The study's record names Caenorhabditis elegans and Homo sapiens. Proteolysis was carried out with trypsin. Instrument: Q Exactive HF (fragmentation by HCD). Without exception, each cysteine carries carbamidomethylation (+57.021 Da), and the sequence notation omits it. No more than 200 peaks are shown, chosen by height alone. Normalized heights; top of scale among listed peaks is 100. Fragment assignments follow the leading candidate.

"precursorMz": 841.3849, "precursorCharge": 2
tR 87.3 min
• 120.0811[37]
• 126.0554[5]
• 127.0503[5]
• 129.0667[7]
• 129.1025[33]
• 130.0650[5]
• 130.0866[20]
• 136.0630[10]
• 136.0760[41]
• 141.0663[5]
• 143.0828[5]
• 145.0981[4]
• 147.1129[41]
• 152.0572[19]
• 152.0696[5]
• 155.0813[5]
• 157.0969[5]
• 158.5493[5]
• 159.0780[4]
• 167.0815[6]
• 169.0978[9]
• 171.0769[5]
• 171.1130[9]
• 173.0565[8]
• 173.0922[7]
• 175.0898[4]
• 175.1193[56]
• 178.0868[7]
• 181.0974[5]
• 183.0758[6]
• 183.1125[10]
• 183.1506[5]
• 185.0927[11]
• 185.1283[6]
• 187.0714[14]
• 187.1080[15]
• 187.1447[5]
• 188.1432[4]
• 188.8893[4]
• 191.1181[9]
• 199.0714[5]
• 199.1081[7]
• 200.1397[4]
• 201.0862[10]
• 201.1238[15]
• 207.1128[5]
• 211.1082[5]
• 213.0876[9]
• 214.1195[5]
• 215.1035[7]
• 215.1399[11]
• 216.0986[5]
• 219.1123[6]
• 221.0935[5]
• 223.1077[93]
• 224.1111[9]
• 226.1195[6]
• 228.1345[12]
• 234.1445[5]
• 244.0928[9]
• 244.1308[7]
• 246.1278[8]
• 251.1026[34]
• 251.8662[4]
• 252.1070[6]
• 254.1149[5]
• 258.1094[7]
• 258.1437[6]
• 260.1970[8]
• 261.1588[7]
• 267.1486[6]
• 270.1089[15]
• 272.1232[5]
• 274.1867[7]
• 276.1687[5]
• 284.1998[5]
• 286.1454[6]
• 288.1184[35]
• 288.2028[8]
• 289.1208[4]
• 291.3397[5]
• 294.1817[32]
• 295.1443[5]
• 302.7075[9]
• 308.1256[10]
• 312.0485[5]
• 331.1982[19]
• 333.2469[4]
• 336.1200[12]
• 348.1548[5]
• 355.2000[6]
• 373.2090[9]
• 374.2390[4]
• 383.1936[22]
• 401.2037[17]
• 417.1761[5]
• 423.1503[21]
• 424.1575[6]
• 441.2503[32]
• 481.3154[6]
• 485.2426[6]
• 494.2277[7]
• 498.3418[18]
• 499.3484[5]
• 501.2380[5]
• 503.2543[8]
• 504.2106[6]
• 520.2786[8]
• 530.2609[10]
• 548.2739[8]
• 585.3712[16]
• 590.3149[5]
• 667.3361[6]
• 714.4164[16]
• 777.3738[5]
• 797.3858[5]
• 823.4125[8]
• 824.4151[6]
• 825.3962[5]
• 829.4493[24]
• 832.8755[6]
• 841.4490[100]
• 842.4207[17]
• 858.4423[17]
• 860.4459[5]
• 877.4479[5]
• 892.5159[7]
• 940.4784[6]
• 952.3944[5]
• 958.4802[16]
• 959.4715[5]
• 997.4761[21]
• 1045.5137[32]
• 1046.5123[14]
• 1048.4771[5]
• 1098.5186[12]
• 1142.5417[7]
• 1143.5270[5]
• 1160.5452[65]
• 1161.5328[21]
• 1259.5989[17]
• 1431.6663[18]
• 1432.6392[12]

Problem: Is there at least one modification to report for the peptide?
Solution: Nope.

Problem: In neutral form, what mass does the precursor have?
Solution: 1680.755 Da, i.e. (m/z − 1.00728) × 2.

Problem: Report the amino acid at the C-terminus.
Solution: Arginine, R.

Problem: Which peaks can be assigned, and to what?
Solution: imm. Y at 136.0760 | y1 at 175.1193 | a2 at 223.1077 | a2 isotope at 224.1111 | b2 at 251.1026 | b2 isotope at 252.1070 | internal GDV at 272.1232 | y2 at 288.2028 | b3 at 308.1256 | internal YGD at 336.1200 | b4 at 423.1503 | b4 isotope at 424.1575 | y4-NH3 at 481.3154 | y4 at 498.3418 | y4 isotope at 499.3484 | b5-H2O at 504.2106 | y5 at 585.3712 | y6 at 714.4164 | y7 at 829.4493 | prec-NH3++ at 832.8755 | y8-H2O at 940.4784 | y8 at 958.4802 | y9 at 1045.5137 | y9 isotope at 1046.5123 | y10-H2O at 1142.5417 | y10-NH3 at 1143.5270 | y10 at 1160.5452 | y11 at 1259.5989 | y13 at 1431.6663

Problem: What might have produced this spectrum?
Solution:
* SYGDVDSEDESPILR (99%)

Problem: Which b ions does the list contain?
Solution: b2, b3 and b4.

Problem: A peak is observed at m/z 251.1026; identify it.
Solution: The signal at m/z 251.1026 is annotated b2: the first 2 residues (SY), charge 1+.